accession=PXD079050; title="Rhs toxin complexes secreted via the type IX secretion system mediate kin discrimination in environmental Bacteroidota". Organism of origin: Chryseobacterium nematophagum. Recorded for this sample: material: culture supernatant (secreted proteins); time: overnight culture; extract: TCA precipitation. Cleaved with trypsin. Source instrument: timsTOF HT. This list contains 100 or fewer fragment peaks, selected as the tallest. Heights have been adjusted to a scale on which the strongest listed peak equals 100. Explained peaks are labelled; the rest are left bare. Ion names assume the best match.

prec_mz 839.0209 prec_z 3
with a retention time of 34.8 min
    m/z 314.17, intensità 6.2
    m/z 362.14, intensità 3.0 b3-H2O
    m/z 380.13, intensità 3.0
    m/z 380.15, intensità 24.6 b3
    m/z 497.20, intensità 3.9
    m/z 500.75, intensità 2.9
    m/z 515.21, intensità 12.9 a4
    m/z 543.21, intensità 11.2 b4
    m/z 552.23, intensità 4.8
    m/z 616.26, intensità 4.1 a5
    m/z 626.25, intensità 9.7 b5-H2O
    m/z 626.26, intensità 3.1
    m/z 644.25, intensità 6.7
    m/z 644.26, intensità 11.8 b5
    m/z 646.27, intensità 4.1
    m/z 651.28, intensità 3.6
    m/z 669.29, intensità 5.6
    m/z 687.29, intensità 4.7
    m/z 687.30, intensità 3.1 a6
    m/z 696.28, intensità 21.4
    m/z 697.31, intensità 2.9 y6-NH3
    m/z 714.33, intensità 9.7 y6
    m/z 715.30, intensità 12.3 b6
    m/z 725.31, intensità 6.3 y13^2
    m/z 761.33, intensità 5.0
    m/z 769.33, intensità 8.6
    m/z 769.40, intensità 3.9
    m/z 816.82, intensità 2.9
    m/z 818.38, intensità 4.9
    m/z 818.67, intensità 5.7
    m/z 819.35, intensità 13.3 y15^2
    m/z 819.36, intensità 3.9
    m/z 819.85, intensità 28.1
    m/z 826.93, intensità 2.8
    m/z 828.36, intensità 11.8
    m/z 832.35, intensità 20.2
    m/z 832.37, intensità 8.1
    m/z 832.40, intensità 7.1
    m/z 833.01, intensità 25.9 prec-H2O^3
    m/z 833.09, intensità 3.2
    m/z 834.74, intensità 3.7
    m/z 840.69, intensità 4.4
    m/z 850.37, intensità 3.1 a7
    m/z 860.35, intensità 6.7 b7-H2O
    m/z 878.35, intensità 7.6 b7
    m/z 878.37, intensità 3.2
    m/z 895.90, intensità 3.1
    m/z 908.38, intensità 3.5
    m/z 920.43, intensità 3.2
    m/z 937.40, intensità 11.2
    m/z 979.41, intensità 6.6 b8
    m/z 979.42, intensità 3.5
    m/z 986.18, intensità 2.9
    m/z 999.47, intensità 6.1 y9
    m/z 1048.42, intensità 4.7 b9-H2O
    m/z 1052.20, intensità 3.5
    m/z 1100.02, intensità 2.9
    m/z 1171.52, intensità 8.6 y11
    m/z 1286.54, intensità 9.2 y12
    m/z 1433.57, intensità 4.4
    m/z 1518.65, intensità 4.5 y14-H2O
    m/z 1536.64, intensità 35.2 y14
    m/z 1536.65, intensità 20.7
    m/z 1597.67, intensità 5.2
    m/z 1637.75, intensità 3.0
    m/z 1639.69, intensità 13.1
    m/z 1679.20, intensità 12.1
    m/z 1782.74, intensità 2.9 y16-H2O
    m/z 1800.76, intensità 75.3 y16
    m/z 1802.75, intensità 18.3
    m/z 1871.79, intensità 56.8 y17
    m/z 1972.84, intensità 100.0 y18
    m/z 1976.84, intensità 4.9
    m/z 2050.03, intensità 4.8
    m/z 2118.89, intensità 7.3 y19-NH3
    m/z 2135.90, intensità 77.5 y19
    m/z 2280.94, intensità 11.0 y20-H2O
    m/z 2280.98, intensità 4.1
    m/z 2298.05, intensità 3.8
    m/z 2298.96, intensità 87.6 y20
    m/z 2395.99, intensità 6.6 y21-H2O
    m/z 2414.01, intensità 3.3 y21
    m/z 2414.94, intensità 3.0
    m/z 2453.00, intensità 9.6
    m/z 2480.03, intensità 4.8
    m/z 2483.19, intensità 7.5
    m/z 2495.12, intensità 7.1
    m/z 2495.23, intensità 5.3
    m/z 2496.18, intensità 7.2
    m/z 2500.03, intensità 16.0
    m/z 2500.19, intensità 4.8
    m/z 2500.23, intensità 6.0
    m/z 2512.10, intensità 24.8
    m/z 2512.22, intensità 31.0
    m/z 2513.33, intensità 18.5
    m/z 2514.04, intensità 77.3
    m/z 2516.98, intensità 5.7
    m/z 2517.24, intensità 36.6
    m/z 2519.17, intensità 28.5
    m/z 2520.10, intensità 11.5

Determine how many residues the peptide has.
22 residues in total.

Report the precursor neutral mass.
The m/z less the proton mass (1.00728), all multiplied by 3, is 2514.041 Da.

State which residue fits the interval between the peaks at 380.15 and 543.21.
A gap of 163.06 fits tyrosine (Y), residue mass 163.06.

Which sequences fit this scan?
TDYYTAYTSYDGDGIDC[Carbamidomethyl]HVNGK [99%]

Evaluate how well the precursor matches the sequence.
Using the theoretical m/z of 839.0167, one obtains an error of +5.1 ppm.